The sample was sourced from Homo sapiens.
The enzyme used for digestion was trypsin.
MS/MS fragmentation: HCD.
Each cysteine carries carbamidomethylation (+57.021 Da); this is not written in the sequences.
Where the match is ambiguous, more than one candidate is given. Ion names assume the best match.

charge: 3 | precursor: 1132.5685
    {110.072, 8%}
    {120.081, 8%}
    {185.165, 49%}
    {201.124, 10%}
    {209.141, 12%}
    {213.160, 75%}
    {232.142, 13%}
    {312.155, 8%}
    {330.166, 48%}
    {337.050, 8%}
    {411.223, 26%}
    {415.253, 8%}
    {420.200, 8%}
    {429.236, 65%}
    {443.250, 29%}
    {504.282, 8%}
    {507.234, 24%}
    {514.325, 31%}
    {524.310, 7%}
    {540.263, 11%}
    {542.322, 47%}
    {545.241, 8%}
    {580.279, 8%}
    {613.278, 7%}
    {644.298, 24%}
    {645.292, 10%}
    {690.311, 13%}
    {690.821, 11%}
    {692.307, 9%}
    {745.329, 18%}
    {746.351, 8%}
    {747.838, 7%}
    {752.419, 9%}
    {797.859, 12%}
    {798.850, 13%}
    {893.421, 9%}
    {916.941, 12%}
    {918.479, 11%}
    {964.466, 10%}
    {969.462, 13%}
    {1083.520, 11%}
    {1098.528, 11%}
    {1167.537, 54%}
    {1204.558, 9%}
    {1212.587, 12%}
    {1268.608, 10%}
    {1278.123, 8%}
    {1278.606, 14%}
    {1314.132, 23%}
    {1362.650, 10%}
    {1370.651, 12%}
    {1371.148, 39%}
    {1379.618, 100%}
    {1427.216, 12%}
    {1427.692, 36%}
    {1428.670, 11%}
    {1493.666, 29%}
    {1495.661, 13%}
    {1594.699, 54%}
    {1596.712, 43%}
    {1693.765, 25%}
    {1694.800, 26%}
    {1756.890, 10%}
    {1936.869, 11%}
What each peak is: 420.200 = y3 +MNR; 507.234 = y4 +S; 644.298 = y5 +H; 745.329 = y6 +T; 1167.537 = y10; 1379.618 = y12 +PD; 690.311 = y12++; 1493.666 = y13 +N; 1594.699 = y14 +T; 797.859 = y14++; 1693.765 = y15 +V; 1098.528 = y19++; 1212.587 = y21++ +DI; 1278.123 = y22++ +M; 1370.651 = y24++ +NA; 1427.216 = y25++ +L; 213.160 = b2 +VL; 429.236 = b4 +TD; 542.322 = b5 +I; 411.223 = b4-H2O; 524.310 = b5-H2O; 752.419 = b7-NH3; 185.165 = a2; 514.325 = a5; 201.124 = int VT; 312.155 = int LTD-H2O; 330.166 = int LTD; 443.250 = int LTDI; 110.072 = imm. H; 120.081 = imm. F; 1371.148 = y24++ isotope
First choice: VLTDILNAMDIFIELVTNPDGFAFTHSMNR picked at isotope +1
Confidence in the match: 85%
Other contenders: VLTDILN(+0.98)AMDIFIELVTNPDGFAFTHSMNR 5%
Deamidation and a 13C precursor both add about 1 Da.
Mods: none
Molecular formula: C152H236N38O46S2
Theoretical neutral mass: 3393.6737 Da
Backbone bonds with an ion: 16 of 29
Neutral mass: 3394.684 Da (M+1 peak)
Residues whose order the peaks leave open: V1-L2, T3-D4, N7-A8, D10-I11, F12-L15, P19-D20, G21-F24, M28-R30